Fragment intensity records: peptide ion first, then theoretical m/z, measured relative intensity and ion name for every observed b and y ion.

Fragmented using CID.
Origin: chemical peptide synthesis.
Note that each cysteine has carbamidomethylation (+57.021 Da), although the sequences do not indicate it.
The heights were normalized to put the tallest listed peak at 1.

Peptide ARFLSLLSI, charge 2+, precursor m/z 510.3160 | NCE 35
#1 mz 219.134 | ab 0.45 | annotation y2
#2 mz 228.146 | ab 0.01 | annotation b2
#3 mz 288.169 | ab 0.01 | annotation b5++
#4 mz 332.218 | ab 0.11 | annotation y3
#5 mz 401.253 | ab 0.11 | annotation b7++
#6 mz 445.302 | ab 0.80 | annotation y4
#7 mz 488.298 | ab 0.16 | annotation b4
#8 mz 532.334 | ab 0.07 | annotation y5
#9 mz 575.330 | ab 0.08 | annotation b5
#10 mz 688.414 | ab 0.23 | annotation b6
#11 mz 792.487 | ab 0.03 | annotation y7
#12 mz 801.498 | ab 1.00 | annotation b7
#13 mz 888.530 | ab 0.35 | annotation b8

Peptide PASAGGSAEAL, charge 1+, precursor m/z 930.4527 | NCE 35
#1 mz 327.166 | ab 0.02 | annotation b4
#2 mz 384.188 | ab 0.04 | annotation b5
#3 mz 441.209 | ab 0.05 | annotation b6
#4 mz 528.241 | ab 0.06 | annotation b7
#5 mz 547.272 | ab 0.01 | annotation y6
#6 mz 599.278 | ab 0.14 | annotation b8
#7 mz 604.294 | ab 0.08 | annotation y7
#8 mz 675.331 | ab 0.09 | annotation y8
#9 mz 728.321 | ab 0.71 | annotation b9
#10 mz 762.363 | ab 0.15 | annotation y9
#11 mz 799.358 | ab 1.00 | annotation b10
#12 mz 833.400 | ab 0.02 | annotation y10

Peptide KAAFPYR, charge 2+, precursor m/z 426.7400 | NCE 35
#1 mz 175.119 | ab 0.04 | annotation y1
#2 mz 200.139 | ab 0.04 | annotation b2
#3 mz 271.176 | ab 0.02 | annotation b3
#4 mz 418.245 | ab 1.00 | annotation b4
#5 mz 435.235 | ab 0.21 | annotation y3
#6 mz 582.303 | ab 0.17 | annotation y4
#7 mz 653.341 | ab 0.54 | annotation y5
#8 mz 678.361 | ab 0.03 | annotation b6
#9 mz 724.378 | ab 0.85 | annotation y6

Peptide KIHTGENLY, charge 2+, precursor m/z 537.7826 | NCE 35
#1 mz 182.081 | ab 0.14 | annotation y1
#2 mz 242.186 | ab 0.02 | annotation b2
#3 mz 295.165 | ab 0.07 | annotation y2
#4 mz 379.245 | ab 0.13 | annotation b3
#5 mz 390.704 | ab 0.09 | annotation b7++
#6 mz 409.208 | ab 0.02 | annotation y3
#7 mz 447.246 | ab 1.00 | annotation b8++
#8 mz 480.293 | ab 0.05 | annotation b4
#9 mz 595.272 | ab 0.01 | annotation y5
#10 mz 666.357 | ab 0.07 | annotation b6
#11 mz 696.320 | ab 0.10 | annotation y6
#12 mz 780.400 | ab 0.14 | annotation b7
#13 mz 833.379 | ab 0.06 | annotation y7
#14 mz 893.484 | ab 0.14 | annotation b8
#15 mz 946.463 | ab 0.02 | annotation y8

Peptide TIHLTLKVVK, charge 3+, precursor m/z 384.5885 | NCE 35
#1 mz 147.113 | ab 0.03 | annotation y1
#2 mz 215.139 | ab 0.12 | annotation b2
#3 mz 246.181 | ab 0.02 | annotation y2
#4 mz 293.718 | ab 0.01 | annotation y5++
#5 mz 344.242 | ab 0.02 | annotation y6++
#6 mz 345.250 | ab 0.04 | annotation y3
#7 mz 352.198 | ab 0.05 | annotation b3
#8 mz 400.784 | ab 0.07 | annotation y7++
#9 mz 453.792 | ab 0.04 | annotation b8++
#10 mz 465.282 | ab 0.01 | annotation b4
#11 mz 469.313 | ab 1.00 | annotation y8++
#12 mz 473.345 | ab 0.02 | annotation y4
#13 mz 503.326 | ab 0.05 | annotation b9++
#14 mz 525.855 | ab 0.15 | annotation y9++
#15 mz 566.330 | ab 0.01 | annotation b5
#16 mz 586.429 | ab 0.01 | annotation y5
#17 mz 687.476 | ab 0.05 | annotation y6
#18 mz 800.560 | ab 0.01 | annotation y7

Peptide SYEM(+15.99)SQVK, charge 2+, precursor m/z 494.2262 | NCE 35
#1 mz 147.113 | ab 0.03 | annotation y1
#2 mz 246.181 | ab 0.07 | annotation y2
#3 mz 251.103 | ab 0.28 | annotation b2
#4 mz 369.179 | ab 0.09 | annotation y6++
#5 mz 374.240 | ab 0.03 | annotation y3
#6 mz 380.145 | ab 0.06 | annotation b3
#7 mz 450.710 | ab 0.12 | annotation y7++
#8 mz 461.272 | ab 0.17 | annotation y4
#9 mz 527.181 | ab 0.06 | annotation b4
#10 mz 608.307 | ab 0.23 | annotation y5
#11 mz 614.213 | ab 0.02 | annotation b5
#12 mz 737.350 | ab 1.00 | annotation y6
#13 mz 742.271 | ab 0.04 | annotation b6
#14 mz 841.340 | ab 0.16 | annotation b7

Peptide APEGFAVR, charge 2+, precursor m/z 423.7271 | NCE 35
#1 mz 169.097 | ab 0.10 | annotation b2
#2 mz 175.119 | ab 0.05 | annotation y1
#3 mz 246.650 | ab 0.01 | annotation y4++
#4 mz 274.187 | ab 0.05 | annotation y2
#5 mz 298.140 | ab 0.07 | annotation b3
#6 mz 345.224 | ab 0.07 | annotation y3
#7 mz 355.161 | ab 0.01 | annotation b4
#8 mz 388.208 | ab 1.00 | annotation y7++
#9 mz 492.293 | ab 0.05 | annotation y4
#10 mz 502.230 | ab 0.02 | annotation b5
#11 mz 549.314 | ab 0.25 | annotation y5
#12 mz 573.267 | ab 0.01 | annotation b6
#13 mz 672.335 | ab 0.02 | annotation b7
#14 mz 678.357 | ab 0.30 | annotation y6
#15 mz 775.410 | ab 0.01 | annotation y7

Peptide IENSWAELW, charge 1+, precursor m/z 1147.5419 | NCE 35
#1 mz 630.288 | ab 0.08 | annotation b5
#2 mz 701.325 | ab 0.18 | annotation b6
#3 mz 704.340 | ab 0.03 | annotation y5
#4 mz 791.372 | ab 0.03 | annotation y6
#5 mz 830.368 | ab 0.38 | annotation b7
#6 mz 905.415 | ab 0.03 | annotation y7
#7 mz 943.452 | ab 1.00 | annotation b8